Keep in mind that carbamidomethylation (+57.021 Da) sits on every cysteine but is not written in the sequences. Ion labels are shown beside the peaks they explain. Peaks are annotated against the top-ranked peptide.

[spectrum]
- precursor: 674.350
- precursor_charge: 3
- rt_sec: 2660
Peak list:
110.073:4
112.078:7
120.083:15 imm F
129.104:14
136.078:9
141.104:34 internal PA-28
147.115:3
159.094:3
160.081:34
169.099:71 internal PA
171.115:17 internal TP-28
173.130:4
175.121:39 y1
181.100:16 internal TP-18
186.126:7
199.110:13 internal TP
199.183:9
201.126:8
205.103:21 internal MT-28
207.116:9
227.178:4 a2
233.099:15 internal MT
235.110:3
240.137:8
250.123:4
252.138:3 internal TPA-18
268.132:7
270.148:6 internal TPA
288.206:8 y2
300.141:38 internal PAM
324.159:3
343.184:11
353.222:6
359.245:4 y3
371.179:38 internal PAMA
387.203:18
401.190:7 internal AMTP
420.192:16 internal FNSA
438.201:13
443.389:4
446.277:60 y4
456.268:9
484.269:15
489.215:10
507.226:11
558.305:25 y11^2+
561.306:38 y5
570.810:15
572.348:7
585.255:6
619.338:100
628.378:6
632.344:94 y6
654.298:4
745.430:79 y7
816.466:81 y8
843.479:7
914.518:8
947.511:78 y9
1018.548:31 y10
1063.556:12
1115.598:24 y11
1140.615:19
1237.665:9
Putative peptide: [+42.0106]-VIFNSAMTPAMALADSAIR
Assignment confidence: 99%
Molecular formula: C88H145N23O27S2
From protein: Insulin receptor substrate 4 (IRS4, O14654)
Precursor neutral mass: 2020.028 Da
Order not fixed by the main ion series: V1-T8

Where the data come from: The analysed material came from Homo sapiens. The peptide ions were fragmented by HCD.